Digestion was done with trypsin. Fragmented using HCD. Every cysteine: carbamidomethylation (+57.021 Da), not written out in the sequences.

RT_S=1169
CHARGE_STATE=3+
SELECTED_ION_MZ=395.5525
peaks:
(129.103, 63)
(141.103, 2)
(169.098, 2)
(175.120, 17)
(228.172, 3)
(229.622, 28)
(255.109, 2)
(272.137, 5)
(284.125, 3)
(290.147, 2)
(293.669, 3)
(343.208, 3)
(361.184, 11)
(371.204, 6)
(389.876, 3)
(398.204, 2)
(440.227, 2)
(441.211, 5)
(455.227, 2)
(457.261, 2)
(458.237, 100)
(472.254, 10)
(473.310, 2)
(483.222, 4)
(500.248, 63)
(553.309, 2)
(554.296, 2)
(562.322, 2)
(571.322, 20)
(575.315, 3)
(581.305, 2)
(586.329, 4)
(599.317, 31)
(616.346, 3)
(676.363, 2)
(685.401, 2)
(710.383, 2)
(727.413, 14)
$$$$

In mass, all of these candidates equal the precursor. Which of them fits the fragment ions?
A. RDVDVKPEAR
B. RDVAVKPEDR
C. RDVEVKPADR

The answer is C, RDVEVKPADR.

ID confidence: 99%
What each peak is: y1 175.120 | y2 290.147 | y3 361.184 | y4 458.237 | y4^2+ 229.622 | y5 586.329 | y5^2+ 293.669 | y6 685.401 | y6^2+ 343.208 | y8^2+ 457.261 | b2 272.137 | b3 371.204 | b4 500.248 | b5 599.317 | b6 727.413 | y4-H2O 440.227 | y4-NH3 441.211 | b2-NH3 255.109 | b4-NH3 483.222 | b5-H2O 581.305 | b6-NH3 710.383 | a4 472.254 | a5 571.322 | precursor-NH3^3+ 389.876 | internal PA-CO 141.103 | internal PA 169.098 | internal VK 228.172 | internal PAD 284.125